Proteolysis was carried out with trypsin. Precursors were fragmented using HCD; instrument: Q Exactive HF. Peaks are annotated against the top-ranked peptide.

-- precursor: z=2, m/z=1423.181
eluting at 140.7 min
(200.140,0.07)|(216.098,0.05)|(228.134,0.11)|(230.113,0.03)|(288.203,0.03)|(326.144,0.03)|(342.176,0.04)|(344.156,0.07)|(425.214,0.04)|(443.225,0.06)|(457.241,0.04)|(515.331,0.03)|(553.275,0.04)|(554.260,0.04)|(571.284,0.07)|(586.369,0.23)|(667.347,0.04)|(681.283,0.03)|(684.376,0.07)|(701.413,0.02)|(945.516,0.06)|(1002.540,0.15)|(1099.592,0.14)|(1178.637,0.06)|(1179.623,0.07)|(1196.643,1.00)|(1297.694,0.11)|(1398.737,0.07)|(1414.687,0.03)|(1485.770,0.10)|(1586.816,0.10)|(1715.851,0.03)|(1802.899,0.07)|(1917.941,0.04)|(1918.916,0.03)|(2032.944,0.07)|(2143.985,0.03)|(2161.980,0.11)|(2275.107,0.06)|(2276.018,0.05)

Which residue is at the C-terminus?
That is arginine (R).

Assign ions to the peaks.
a2 at 200.140 | internal NT at 216.098 | b2 at 228.134 | internal TQ at 230.113 | y2 at 288.203 | internal NTQ-H2O at 326.144 | b3 at 342.176 | internal NTQ at 344.156 | b4-H2O at 425.214 | b4 at 443.225 | internal INTQ at 457.241 | y4 at 515.331 | b5-H2O at 553.275 | b5-NH3 at 554.260 | b5 at 571.284 | y5 at 586.369 | b6-NH3 at 667.347 | b6 at 684.376 | y8 at 945.516 | y9 at 1002.540 | y10 at 1099.592 | y11-H2O at 1178.637 | y11-NH3 at 1179.623 | y11 at 1196.643 | y12 at 1297.694 | y13 at 1398.737 | y14 at 1485.770 | y15 at 1586.816 | y16 at 1715.851 | y17 at 1802.899 | y19 at 2032.944 | y20-H2O at 2143.985 | y20 at 2161.980

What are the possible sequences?
#1 NINTQIEDDSETSTTPPGPFDANLLR 0.99

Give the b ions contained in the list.
b2, b3, b4, b5 and b6.

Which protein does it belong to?
Importin subunit alpha-3 (ima-3, Q19969, Caenorhabditis elegans), residues 43 to 68.

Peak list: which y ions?
y2, y4, y5, y8, y9, y10, y11, y12, y13, y14, y15, y16, y17, y19 and y20.